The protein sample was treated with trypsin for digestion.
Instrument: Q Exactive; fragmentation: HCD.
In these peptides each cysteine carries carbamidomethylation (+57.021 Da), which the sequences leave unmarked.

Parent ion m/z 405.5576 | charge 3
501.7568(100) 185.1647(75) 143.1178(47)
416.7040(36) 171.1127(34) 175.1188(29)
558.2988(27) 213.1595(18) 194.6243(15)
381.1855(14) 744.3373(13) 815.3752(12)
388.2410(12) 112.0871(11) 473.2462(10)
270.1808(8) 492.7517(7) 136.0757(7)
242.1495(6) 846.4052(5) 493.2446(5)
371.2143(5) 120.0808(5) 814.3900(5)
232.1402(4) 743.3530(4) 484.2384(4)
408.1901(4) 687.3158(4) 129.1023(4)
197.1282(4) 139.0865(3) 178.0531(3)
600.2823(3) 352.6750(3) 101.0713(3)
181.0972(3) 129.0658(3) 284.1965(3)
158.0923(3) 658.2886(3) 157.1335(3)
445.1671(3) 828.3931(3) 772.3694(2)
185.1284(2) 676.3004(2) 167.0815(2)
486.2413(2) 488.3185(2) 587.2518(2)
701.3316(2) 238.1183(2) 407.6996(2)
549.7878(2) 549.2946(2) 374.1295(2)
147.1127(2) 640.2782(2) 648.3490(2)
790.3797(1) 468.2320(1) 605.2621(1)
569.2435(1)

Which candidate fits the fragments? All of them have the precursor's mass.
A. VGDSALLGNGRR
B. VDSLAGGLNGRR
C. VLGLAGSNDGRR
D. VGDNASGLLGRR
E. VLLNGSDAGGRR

C. Matched ions (b and y): 4 for A, 4 for B, 11 for C, 4 for D and 6 for E.

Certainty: almost certain, 99%
Fragment annotation:
501.7568  y10 2+
185.1647  a2
143.1178  internal LG-CO
416.7040  y8 2+
171.1127  internal LG
175.1188  y1
558.2988  y11 2+
213.1595  b2
194.6243  y3 2+
381.1855  y7 2+
744.3373  y7-NH3
815.3752  y8-NH3
388.2410  y3
112.0871  imm. R-NH3
473.2462  y9 2+
270.1808  b3
492.7517  y10-H2O 2+
242.1495  internal GLA
493.2446  y10-NH3 2+
371.2143  y3-NH3
814.3900  y8-H2O
743.3530  y7-H2O
408.1901  y8-NH3 2+
687.3158  y6-NH3
600.2823  y5-NH3
352.6750  y6 2+
101.0713  internal AG-CO
129.0658  internal AG
284.1965  internal LGL
158.0923  y1-NH3
157.1335  internal LA-CO
185.1284  internal LA
486.2413  y4-NH3
407.6996  y8-H2O 2+
549.7878  y11-NH3 2+
549.2946  y11-H2O 2+
374.1295  internal GSND